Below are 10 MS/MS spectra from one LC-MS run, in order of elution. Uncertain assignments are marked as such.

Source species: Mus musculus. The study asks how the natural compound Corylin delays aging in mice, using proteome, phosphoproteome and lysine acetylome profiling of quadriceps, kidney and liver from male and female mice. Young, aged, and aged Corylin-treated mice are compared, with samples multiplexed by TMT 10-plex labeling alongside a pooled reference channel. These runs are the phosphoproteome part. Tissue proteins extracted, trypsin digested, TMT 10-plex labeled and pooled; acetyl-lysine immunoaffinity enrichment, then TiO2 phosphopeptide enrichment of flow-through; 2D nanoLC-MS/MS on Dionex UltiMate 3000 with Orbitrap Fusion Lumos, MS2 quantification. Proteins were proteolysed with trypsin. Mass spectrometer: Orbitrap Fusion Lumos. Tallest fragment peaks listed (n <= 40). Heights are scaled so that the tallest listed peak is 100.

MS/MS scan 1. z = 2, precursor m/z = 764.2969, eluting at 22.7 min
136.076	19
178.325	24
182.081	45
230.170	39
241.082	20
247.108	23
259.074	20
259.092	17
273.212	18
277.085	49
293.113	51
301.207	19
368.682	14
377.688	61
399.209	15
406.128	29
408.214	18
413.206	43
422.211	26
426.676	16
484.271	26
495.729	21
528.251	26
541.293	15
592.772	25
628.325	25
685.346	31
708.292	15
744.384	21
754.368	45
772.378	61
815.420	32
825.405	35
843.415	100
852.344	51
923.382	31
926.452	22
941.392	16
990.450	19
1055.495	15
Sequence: (+229.16)-AGGS(+79.97)GSGSAM(+15.99)EEY (prob. 95%)
Assignments:
182.081 y1+
301.207 b1+
941.392 b9+
293.113 y2-H2O+
484.271 b4-H3PO4+
541.293 b5-H3PO4+
628.325 b6-H3PO4+
708.292 b6-H2O+
685.346 b7-H3PO4+
772.378 b8-H3PO4+
852.344 b8-H2O+
843.415 b9-H3PO4+
923.382 b9-H2O+
990.450 b10-H3PO4+
273.212 a1+
241.082 internal EE-H2O
259.074 internal M(+15.99)E-H2O
259.092 internal EE
277.085 internal M(+15.99)E
406.128 internal M(+15.99)EE
136.076 imm Y
230.170 cleaved tag

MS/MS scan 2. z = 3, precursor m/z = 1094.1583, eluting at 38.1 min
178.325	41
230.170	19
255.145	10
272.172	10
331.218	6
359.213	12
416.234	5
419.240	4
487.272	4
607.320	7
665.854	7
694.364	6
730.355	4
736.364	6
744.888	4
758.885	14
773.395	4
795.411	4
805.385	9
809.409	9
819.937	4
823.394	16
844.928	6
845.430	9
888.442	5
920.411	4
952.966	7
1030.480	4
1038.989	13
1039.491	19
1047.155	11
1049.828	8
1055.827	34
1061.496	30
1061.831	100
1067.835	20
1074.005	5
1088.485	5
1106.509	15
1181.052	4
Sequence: (+229.16)-EGAGGEK(+229.16)NEGETASEGDSVDS(+79.97)ETSFPR (prob. 65%); or (+229.16)-EGAGGEK(+229.16)NEGETASEGDS(+79.97)VDSETSFPR (prob. 35%)
Same sequence; the site is what is uncertain.
Assignments (top candidate):
272.172 y2+
419.240 y3+
607.320 y5+
736.364 y6+
359.213 b1+
416.234 b2+
487.272 b3+
730.355 b6+
665.854 b9++
694.364 b10++
758.885 b11++
809.409 b12++
844.928 b13++
888.442 b14++
952.966 b15++
1038.989 b17++
255.145 y2-NH3+
805.385 y7-H3PO4+
920.411 y8-H3PO4+
1106.509 y10-H3PO4+
1030.480 b17-NH3++
331.218 a1+
1061.496 p-H3PO4+++
1088.485 p-NH3+++
230.170 cleaved tag
845.430 b13++ iso1
1039.491 b17++ iso1
1061.831 p-H3PO4+++ iso1

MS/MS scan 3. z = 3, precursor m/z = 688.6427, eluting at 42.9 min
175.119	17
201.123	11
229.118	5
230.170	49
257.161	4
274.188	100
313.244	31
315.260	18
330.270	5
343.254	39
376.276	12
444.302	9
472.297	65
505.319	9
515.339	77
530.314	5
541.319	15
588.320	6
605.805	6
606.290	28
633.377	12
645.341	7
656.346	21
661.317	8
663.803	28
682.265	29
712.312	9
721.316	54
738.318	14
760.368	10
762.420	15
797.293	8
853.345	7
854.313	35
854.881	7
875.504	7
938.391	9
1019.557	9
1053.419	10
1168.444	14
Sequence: (+229.16)-IEC(+47.98)DDK(+229.16)GDGSC(+45.99)DVR (prob. 90%)
Assignments:
175.119 y1+
274.188 y2+
682.265 y6+
797.293 y7+
854.313 y8+
606.290 y9++
663.803 y10++
721.316 y11++
343.254 b1+
472.297 b2+
738.318 b4+
853.345 b5+
605.805 b6++
257.161 y2-NH3+
712.312 y11-H2O++
315.260 a1+
444.302 a2+
530.314 internal DK(+229.16)G
588.320 internal DDK(+229.16)
645.341 internal DDK(+229.16)G
230.170 cleaved tag

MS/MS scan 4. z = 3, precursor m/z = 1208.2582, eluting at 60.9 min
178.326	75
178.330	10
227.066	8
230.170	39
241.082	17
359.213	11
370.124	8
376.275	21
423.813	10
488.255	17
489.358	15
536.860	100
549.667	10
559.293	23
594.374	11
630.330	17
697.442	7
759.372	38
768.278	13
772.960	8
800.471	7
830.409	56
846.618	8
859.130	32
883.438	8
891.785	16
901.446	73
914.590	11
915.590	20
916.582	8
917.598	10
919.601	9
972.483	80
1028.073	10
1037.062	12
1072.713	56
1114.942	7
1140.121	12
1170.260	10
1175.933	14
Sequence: (+229.16)-EEAAEAAAPAS(+79.97)QN(+0.98)GDDLENLEDPEK(+229.16)LK(+229.16) (prob. 75%); or (+229.16)-EEAAEAAAPAS(+79.97)QNGDDLENLEDPEK(+229.16)LK(+229.16) with an M+1 precursor (prob. 10%); or something else (prob. 15%)
A deamidated peptide is hard to tell from a heavier isotope of the unmodified one.
Assignments (top candidate):
376.275 y1+
489.358 y2+
846.618 y3+
423.813 y3++
1072.713 y5+
536.860 y5++
594.374 y6++
1037.062 y14++
359.213 b1+
488.255 b2+
559.293 b3+
630.330 b4+
759.372 b5+
830.409 b6+
901.446 b7+
972.483 b8+
883.438 b7-H2O+
697.442 internal PEK(+229.16)L
230.170 cleaved tag

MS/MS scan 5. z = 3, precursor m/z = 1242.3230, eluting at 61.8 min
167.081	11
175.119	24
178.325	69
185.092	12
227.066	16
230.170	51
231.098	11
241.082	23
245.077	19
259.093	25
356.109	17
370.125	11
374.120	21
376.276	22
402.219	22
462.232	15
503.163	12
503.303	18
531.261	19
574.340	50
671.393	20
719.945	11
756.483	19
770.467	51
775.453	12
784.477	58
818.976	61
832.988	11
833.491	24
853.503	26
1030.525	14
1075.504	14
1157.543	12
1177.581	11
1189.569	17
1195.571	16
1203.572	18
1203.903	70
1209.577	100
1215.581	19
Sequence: (+229.16)-VSSAPIPC(+45.99)PSPSPAPSAVPS(+79.97)PPK(+229.16)NVAAEQK(+229.16) with an M+1 precursor (prob. 80%); or something else (prob. 20%)
Assignments:
376.276 y1+
775.453 y5+
770.467 y10++
503.303 b3+
574.340 b4+
671.393 b5+
784.477 b6+
1030.525 b8+
853.503 y12-H3PO4++
756.483 a6+
230.170 cleaved tag

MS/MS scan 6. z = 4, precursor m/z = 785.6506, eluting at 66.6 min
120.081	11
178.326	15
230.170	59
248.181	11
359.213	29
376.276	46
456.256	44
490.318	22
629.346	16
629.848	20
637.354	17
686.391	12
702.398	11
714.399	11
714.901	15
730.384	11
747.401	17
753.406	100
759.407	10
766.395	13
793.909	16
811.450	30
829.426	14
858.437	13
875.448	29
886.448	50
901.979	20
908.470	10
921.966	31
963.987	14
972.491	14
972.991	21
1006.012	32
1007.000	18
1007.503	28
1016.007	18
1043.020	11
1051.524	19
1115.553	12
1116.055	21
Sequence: (+229.16)-ELEEISERLEEASGATSAQIEM(+15.99)NK(+229.16) with an M+1 precursor (prob. 80%); or (+229.16)-ELEEISERLEEASGATSAQ(+0.98)IEM(+15.99)NK(+229.16) (prob. 10%)
A deamidated peptide is hard to tell from a heavier isotope of the unmodified one.
Assignments (top candidate):
376.276 y1+
490.318 y2+
637.354 y3+
766.395 y4+
359.213 b1+
730.384 b4+
793.909 b11++
829.426 b12++
702.398 y4-CH4SO+
230.170 cleaved tag

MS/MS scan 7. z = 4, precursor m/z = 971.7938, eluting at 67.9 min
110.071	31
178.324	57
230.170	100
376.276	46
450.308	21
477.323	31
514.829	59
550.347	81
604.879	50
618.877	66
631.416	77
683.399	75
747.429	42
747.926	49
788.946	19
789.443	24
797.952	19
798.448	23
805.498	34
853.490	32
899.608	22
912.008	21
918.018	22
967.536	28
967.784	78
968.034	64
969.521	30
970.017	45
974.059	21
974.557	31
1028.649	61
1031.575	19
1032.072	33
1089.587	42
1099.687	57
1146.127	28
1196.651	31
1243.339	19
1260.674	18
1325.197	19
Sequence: (+229.16)-K(+229.16)ALQEAHQ(+0.98)QTLDDLQAEEDK(+229.16)VNTLTK(+229.16) (prob. 95%); or (+229.16)-K(+229.16)ALQEAHQQ(+0.98)TLDDLQAEEDK(+229.16)VNTLTK(+229.16) (prob. 5%)
Same sequence; the site is what is uncertain.
Assignments (top candidate):
376.276 y1+
477.323 y2+
805.498 y5+
631.416 y7++
853.490 y11++
974.059 y13++
1031.575 y14++
899.608 b4+
450.308 b4++
1028.649 b5+
514.829 b5++
1099.687 b6+
550.347 b6++
618.877 b7++
683.399 b8++
747.429 b9++
797.952 b10++
912.008 b12++
969.521 b13++
788.946 b10-H2O++
789.443 b10-NH3++
967.536 p-NH3++++
110.071 imm H
230.170 cleaved tag
747.926 b9++ iso1
798.448 b10++ iso1
967.784 p-NH3++++ iso1
968.034 p-NH3++++ iso2
970.017 b13++ iso1
974.557 y13++ iso1
1032.072 y14++ iso1

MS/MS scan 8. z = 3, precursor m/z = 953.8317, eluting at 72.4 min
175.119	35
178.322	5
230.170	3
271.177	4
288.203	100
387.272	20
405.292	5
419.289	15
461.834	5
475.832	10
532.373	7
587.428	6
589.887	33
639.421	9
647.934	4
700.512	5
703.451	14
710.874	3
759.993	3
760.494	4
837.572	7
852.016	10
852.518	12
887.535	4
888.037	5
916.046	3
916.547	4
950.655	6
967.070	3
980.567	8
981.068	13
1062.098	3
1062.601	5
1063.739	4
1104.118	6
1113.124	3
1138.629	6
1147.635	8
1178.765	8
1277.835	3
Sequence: (+229.16)-K(+229.16)LHIIDVQLS(+79.97)DAGEYTC(+45.99)VLR with an M+2 precursor (prob. 99%)
Assignments:
175.119 y1+
288.203 y2+
387.272 y3+
587.428 b1+
700.512 b2+
837.572 b3+
419.289 b3++
950.655 b4+
475.832 b4++
1063.739 b5+
532.373 b5++
1178.765 b6+
589.887 b6++
1277.835 b7+
639.421 b7++
703.451 b8++
759.993 b9++
271.177 y2-NH3+
852.016 b11-H3PO4++
887.535 b12-H3PO4++
916.046 b13-H3PO4++
980.567 b14-H3PO4++
1062.098 b15-H3PO4++
230.170 cleaved tag
760.494 b9++ iso1
852.518 b11-H3PO4++ iso1
888.037 b12-H3PO4++ iso1
916.547 b13-H3PO4++ iso1
981.068 b14-H3PO4++ iso1
1062.601 b15-H3PO4++ iso1

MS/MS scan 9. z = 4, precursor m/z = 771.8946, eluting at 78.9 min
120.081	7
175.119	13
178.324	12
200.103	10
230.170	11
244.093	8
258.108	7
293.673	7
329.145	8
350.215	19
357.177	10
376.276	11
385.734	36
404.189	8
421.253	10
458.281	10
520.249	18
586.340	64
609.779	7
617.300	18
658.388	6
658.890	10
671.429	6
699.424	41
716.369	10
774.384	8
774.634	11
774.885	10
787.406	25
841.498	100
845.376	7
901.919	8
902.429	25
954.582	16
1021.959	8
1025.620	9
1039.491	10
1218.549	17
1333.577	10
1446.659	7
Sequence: no confident match

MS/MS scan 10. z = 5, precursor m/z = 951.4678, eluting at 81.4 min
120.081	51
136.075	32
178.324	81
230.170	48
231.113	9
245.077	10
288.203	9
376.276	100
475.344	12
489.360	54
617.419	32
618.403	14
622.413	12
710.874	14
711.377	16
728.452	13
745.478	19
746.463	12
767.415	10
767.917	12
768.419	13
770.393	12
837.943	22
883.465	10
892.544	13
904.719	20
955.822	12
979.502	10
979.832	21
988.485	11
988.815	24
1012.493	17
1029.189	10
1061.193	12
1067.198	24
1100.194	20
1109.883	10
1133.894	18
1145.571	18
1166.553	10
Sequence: (+229.16)-YTFEIFDGK(+229.16)DSHQRSLDLS(+79.97)GQAFDEAYAEFQQLK(+229.16) with an M+2 precursor (prob. 25%); or (+229.16)-YTFEIFDGK(+229.16)DSHQRS(+79.97)LDLSGQAFDEAYAEFQQLK(+229.16) with an M+2 precursor (prob. 20%); or (+229.16)-YTFEIFDGK(+229.16)DSHQRSLDLSGQAFDEAY(+79.97)AEFQQLK(+229.16) with an M+2 precursor (prob. 15%); or (+229.16)-YTFEIFDGK(+229.16)DS(+79.97)HQRSLDLSGQAFDEAYAEFQQLK(+229.16) with an M+2 precursor (prob. 15%); or something else (prob. 25%)
Same sequence; the site is what is uncertain.
Assignments (top candidate):
376.276 y1+
489.360 y2+
617.419 y3+
745.478 y4+
892.544 y5+
770.393 b4+
1145.571 b7+
837.943 b10++
988.485 b21+++
1061.193 b23+++
728.452 y4-NH3+
245.077 internal DE
120.081 imm F
136.075 imm Y
230.170 cleaved tag
988.815 b21+++ iso1